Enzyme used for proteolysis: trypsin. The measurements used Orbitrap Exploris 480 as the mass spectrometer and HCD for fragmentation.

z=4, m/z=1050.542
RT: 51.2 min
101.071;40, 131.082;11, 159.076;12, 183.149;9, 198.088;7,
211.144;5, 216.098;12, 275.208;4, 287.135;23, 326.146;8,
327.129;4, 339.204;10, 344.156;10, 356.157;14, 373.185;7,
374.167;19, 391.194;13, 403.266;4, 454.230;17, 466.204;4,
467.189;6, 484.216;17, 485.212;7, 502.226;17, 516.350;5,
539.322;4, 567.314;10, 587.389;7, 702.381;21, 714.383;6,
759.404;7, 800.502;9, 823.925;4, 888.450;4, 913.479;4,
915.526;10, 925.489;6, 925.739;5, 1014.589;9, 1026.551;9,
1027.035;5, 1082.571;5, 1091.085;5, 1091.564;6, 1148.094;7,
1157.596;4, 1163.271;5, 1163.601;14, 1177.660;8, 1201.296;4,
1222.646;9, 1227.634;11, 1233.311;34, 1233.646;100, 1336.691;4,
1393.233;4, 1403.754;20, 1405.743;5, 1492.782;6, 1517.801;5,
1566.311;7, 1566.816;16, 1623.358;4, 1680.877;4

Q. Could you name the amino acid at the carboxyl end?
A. Lysine, i.e. K.

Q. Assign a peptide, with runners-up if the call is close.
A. SAQSQPIQDIFAQINDRINTALQENPEYVDNVALQKK
Estimated confidence: very strong

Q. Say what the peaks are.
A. 275.208 is y2, 403.266 is y3, 516.350 is y4, 587.389 is y5, 800.502 is y7, 915.526 is y8, 1014.589 is y9, 1177.660 is y10, 1403.754 is y12, 702.381 is y12(2+), 1517.801 is y13, 759.404 is y13(2+), 823.925 is y14(2+), 1336.691 is y23(2+), 1393.233 is y24(2+), 1492.782 is y26(2+), 1566.311 is y27(2+), 1163.271 is y30(3+), 1233.311 is y32(3+), 159.076 is b2, 287.135 is b3, 374.167 is b4, 502.226 is b5, 356.157 is b4-H2O, 484.216 is b5-H2O, 131.082 is a2, 183.149 is int(PI-CO), 198.088 is int(QS-H2O), 211.144 is int(PI), 216.098 is int(QS), 326.146 is int(QSQ-H2O), 339.204 is int(QPI), 344.156 is int(QSQ), 454.230 is int(PIQD), 567.314 is int(PIQDI), 714.383 is int(PIQDIF), 101.071 is imm. Q, 1163.601 is y30(3+) iso1, 1233.646 is y32(3+) iso1, 1566.816 is y27(2+) iso1

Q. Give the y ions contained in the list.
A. y2, y3, y4, y5, y7, y8, y9, y10, y12, y13, y14, y23, y24, y26, y27, y30 and y32.

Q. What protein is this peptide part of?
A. Amidophosphoribosyltransferase (Celly_1248, F0RGP7, Cellulophaga lytica), residues 73 to 109.

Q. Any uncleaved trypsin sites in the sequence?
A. 2, located after R17 and K36.

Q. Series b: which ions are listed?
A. b2, b3, b4 and b5.